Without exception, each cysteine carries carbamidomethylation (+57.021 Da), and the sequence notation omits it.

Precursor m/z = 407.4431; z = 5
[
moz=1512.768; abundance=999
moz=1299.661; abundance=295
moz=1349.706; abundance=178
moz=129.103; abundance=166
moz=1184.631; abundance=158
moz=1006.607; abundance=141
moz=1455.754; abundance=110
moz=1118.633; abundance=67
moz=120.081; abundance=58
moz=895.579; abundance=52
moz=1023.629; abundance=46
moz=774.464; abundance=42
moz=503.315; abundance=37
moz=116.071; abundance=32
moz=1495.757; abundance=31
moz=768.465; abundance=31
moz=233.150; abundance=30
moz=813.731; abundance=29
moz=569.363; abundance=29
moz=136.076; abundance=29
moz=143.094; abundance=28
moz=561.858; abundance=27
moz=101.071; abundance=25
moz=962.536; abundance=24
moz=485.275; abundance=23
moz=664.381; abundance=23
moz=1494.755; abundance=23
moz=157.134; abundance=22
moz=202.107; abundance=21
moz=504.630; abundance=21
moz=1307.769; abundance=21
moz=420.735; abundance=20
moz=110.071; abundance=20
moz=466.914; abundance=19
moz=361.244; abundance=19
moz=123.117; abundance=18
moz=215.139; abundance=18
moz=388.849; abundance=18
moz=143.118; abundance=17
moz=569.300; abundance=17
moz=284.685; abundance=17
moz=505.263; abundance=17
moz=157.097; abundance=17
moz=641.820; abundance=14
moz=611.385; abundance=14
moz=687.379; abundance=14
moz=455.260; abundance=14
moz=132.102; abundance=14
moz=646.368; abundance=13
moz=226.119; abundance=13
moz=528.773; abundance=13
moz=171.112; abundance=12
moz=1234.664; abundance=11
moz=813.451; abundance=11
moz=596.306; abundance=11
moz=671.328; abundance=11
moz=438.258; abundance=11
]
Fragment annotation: 101.07 imm Q; 110.07 imm H; 132.10 y1; 215.14 y2-H2O; 233.15 y2; 361.24 y3; 420.74 b7 2+; 485.28 b4; 503.32 y9-H2O 2+; 561.86 y10 2+; 611.39 y5; 895.58 y8; 1006.61 y9-NH3; 1023.63 y9; 1307.77 y12
Match: INKEIQNAVQGVKHIKTL
Confidence: 99%
Theoretical neutral mass: 2032.1793 Da
Precursor error: -0.1 ppm
Matched intensity: 16%
Taxon: Mus musculus
Precursor neutral mass: 2032.179 Da

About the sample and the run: The sample was obtained from Mus musculus. The peptides were measured without protease digestion. The spectra were recorded on Q Exactive.